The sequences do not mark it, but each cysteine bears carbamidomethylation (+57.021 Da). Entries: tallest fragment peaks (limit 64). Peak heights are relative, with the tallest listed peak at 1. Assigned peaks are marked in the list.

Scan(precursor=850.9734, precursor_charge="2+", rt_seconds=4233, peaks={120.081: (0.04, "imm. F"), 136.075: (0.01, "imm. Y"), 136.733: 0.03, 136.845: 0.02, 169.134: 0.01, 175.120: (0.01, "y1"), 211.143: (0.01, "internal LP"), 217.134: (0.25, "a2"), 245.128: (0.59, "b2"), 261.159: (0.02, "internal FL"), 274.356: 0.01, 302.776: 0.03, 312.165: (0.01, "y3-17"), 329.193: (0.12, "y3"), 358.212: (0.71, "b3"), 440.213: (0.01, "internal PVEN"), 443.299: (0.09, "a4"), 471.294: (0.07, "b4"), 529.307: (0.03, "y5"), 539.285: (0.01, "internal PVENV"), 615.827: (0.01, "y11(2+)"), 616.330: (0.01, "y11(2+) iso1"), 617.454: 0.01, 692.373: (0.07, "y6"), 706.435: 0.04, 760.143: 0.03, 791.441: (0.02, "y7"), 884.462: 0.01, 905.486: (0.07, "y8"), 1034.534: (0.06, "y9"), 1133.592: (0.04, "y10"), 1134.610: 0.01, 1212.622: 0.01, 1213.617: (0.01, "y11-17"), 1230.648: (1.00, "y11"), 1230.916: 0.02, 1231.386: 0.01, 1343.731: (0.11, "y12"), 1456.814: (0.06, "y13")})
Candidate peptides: {"PFLLPVENVYSIPGR": 0.99}
Modified residues: none
Theoretical neutral mass: 1699.9297 Da
Matched intensity: 93%
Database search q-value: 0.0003
Order not shown by the fragments: P1-F2, S11-I12, P13-G14

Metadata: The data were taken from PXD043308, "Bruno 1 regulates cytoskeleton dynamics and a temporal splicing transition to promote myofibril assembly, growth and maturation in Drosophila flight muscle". The biological source of the sample is Drosophila melanogaster. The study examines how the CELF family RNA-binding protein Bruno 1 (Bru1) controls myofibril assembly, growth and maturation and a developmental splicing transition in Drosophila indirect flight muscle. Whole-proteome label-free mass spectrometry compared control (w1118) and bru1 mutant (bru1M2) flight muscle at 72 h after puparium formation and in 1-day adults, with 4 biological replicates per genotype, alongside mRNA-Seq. Sample details: material: flight muscle. Digested with trypsin. Instrument: Q Exactive HF (fragmentation by HCD).